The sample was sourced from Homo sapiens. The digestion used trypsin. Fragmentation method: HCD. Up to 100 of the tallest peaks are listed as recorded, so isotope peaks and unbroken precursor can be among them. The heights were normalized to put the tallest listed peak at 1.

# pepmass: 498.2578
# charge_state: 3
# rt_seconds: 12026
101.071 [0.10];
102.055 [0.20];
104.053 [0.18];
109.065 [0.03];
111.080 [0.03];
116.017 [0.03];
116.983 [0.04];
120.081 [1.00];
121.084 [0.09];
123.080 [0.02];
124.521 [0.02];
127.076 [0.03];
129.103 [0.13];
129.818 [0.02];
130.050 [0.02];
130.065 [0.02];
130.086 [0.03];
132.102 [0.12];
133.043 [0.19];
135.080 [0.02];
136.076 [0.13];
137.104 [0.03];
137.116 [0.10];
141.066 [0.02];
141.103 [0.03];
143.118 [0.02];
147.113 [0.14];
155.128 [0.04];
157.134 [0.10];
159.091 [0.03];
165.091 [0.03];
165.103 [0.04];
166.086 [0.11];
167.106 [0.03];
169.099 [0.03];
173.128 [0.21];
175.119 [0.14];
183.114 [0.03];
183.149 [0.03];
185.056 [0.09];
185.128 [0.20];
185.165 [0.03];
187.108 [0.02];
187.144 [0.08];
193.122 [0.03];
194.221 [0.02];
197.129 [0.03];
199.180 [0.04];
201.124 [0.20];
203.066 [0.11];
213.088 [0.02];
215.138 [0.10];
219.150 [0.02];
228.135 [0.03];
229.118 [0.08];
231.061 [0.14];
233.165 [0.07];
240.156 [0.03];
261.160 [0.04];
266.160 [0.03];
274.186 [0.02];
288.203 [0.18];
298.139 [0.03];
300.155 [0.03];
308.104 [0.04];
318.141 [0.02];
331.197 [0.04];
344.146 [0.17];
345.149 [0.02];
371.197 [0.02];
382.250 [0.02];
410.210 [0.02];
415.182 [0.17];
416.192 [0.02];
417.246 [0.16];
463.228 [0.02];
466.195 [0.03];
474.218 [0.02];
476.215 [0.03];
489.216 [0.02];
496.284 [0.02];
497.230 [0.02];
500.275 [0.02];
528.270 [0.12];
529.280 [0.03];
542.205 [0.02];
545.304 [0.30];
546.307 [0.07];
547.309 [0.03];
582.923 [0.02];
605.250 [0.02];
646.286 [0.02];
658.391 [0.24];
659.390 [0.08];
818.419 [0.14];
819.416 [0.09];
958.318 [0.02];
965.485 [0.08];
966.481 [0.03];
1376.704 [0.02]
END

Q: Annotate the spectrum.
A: 175.119: y1 +R, 288.203: y2 +L, 417.246: y3 +E, 545.304: y4 +Q, 658.391: y5 +L, 818.419: y6 +C(+57.02), 965.485: y7 +F, 231.061: b2 +DD, 344.146: b3 +L, 415.182: b4 +A, 528.270: b5 +L, 203.066: a2, 500.275: a5, 157.134: internal LA-CO, 185.128: internal LA, 201.124: internal DL-CO, 229.118: internal DL, 233.165: internal LF-CO, 261.160: internal LF, 300.155: internal DLA, 308.104: internal FC(+57.02), 101.071: Imm-Q, 102.055: Imm-E, 120.081: Imm-F, 133.043: Imm-C(cam), 121.084: Imm-F M+1, 345.149: b3 M+1, 546.307: y4 M+1, 547.309: y4 M+2, 659.390: y5 M+1, 819.416: y6 M+1, 966.481: y7 M+1

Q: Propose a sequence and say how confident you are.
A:
  DDLALFC(+57.02)LQELR - very high

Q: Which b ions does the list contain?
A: b2, b3, b4 and b5.

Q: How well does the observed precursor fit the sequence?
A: The m/z calculates to 498.2537, so the error is +8.3 ppm.

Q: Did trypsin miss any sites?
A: Count: 0.